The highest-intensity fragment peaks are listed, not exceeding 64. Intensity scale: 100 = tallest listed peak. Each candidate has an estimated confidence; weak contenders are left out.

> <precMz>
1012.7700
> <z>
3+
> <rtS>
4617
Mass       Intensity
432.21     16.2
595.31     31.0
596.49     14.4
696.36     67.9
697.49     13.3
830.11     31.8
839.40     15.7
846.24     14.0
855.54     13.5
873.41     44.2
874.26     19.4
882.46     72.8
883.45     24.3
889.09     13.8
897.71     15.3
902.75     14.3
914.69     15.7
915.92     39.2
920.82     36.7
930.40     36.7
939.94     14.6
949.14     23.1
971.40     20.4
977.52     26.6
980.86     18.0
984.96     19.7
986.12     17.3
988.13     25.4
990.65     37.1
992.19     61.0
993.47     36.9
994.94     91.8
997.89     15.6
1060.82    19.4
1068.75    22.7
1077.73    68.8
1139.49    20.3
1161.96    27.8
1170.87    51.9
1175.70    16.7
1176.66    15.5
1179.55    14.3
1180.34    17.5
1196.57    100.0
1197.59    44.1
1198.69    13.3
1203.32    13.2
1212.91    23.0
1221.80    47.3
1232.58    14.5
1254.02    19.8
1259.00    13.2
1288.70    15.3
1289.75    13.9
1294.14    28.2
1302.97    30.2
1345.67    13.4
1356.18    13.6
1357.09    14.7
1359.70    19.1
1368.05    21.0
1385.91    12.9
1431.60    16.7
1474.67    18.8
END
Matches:
  LDWDDRTTN(deam)DLEDSYGQEWTYEQR, 25%
  LDWDDRTTNDLEDSYGQ(deam)EWTYEQR, 15%
  LDWDDRTTNDLEDSYGQEWTYEQR isolated at M+1, 5%
  LDWDDR(cit)TTNDLEDSYGQEWTYEQR, 5%
Fragment matches (first sequence): y3+ at 432.21, y4+ at 595.31, y4+ 13C at 596.49, y5+ at 696.36, y5+ 13C at 697.49, b14++ at 839.40, y13++ at 846.24, y6+ at 882.46, y6+ 13C at 883.45, y14++ at 902.75, b15++ at 920.82, b18++ at 1077.73, y8+ at 1139.49, b19-H2O++ at 1161.96, b19++ at 1170.87, y9-NH3+ at 1179.55, y9+ at 1196.57, y9+ 13C at 1197.59, b20++ at 1221.80, y20++ at 1254.02, b21-H2O++ at 1294.14, b21++ at 1302.97, y10+ at 1359.70, b22++ at 1368.05, b23++ at 1431.60

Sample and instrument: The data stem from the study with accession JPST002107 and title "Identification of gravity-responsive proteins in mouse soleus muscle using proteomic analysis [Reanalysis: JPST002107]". Species sampled: Mus musculus. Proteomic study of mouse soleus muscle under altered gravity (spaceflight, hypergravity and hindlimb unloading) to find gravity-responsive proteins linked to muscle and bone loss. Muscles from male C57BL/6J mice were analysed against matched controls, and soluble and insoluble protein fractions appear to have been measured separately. Peptides were generated by digestion with trypsin. Run on LTQ Orbitrap Elite, fragmented with CID. Low-resolution MS/MS; allow 0.5 m/z on fragment masses.